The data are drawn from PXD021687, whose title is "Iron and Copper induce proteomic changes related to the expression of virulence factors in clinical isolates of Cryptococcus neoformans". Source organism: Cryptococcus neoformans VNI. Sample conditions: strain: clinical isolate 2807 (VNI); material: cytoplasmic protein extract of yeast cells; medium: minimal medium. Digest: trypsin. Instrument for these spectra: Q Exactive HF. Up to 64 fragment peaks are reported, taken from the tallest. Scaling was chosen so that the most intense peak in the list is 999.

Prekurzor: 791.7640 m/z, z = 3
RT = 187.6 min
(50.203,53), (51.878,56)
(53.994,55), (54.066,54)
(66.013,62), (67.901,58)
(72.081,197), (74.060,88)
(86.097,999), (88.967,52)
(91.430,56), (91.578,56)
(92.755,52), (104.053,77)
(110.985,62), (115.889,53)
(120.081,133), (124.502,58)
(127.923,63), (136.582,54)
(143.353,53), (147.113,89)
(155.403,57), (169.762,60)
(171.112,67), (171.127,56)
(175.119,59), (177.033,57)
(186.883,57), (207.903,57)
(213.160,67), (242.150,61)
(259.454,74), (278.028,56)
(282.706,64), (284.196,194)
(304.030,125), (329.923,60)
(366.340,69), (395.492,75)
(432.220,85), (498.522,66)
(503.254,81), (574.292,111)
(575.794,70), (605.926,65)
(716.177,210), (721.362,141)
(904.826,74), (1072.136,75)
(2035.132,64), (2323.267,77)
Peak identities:
imm V: 72.08
imm T: 74.06
imm L/I: 86.10
imm F: 120.08
b2: 171.11
y1: 175.12
internal LQ: 242.15
b3: 284.20
y4: 432.22
y5: 503.25
y6: 574.29
y7: 721.36
Ranking:
1) VAIITGAGSGIGLETALQFAAEGAR | fairly confident
PTMs: none | Molecular formula: C104H173N29O34 | Monoisotopic mass: 2372.2700 Da | Mass error: +0.1 ppm | Explained intensity: 45% | Bonds covered: 7 of 24 | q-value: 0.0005 | Source protein: Short-chain dehydrogenase (CNAG_06764, J9VI22) | Protein positions: 12-36 | Measured neutral mass: 2372.270 Da | Stretches of unproven order: V1-A2, I4-Q18, E22-A24